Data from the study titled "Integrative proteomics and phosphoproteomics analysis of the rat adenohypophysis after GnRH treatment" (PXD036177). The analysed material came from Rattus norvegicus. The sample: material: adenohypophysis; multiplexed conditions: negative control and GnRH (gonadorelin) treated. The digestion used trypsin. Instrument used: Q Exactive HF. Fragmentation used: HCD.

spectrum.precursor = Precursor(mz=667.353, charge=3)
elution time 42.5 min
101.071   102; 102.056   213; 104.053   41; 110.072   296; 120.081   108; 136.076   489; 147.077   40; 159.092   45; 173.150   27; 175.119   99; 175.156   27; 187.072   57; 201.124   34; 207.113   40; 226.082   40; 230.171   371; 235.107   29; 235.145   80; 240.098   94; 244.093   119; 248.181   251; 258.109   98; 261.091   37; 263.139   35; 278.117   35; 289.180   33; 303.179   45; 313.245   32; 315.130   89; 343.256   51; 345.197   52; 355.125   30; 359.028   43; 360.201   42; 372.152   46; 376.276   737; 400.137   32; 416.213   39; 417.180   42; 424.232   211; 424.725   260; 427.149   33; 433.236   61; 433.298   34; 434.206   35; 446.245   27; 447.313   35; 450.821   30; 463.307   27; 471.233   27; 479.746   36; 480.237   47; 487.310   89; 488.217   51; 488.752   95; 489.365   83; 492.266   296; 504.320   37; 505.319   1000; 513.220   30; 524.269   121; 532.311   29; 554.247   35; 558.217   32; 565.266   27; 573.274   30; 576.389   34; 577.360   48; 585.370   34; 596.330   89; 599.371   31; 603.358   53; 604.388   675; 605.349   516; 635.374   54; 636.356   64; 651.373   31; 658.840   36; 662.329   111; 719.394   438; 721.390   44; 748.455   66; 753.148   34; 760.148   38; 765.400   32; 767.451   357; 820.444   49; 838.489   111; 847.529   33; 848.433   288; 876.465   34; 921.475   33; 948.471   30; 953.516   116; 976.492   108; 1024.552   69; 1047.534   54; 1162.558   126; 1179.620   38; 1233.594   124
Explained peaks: 505.319 [y2], 376.276 [y1], 604.388 [y3], 605.349 [b3], 136.076 [imm. Y], 719.394 [b4], 230.171 [whole tag], 767.451 [y4], 492.266 [b2], 848.433 [b5], 102.056 [imm. E], 1162.558 [b8], 1233.594 [b9], 244.093 [internal NQ[Deamidated]], 953.516 [y6], 838.489 [y5], 120.081 [imm. F], 976.492 [b6], 101.071 [imm. Q], 258.109 [internal Q[Deamidated]Q], 315.130 [internal QAD], 487.310 [y2-H2O], 235.145 [internal YV-CO], 1024.552 [y7], 187.072 [internal AD], 1047.534 [b7], 345.197 [b1], 820.444 [a5], 577.360 [a3], 372.152 [internal NQ[Deamidated]Q], 207.113 [internal AY-CO], 263.139 [internal YV], 235.107 [internal AY]
Likeliest peptide: [TMT6plex]-DFINQ[Deamidated]QADAYVEK[TMT6plex]
ID confidence: near certain
PTMs: a TMT 6/10/11-plex tag on the N-terminus, deamidation on Q5 and a TMT 6/10/11-plex tag on K13 | Chemical formula: C84[13C]8H140N18[15N]2O29 | Monoisotopic mass: 1999.0304 Da | Bonds covered: 12 of 12 | Observed mass: 1999.037 Da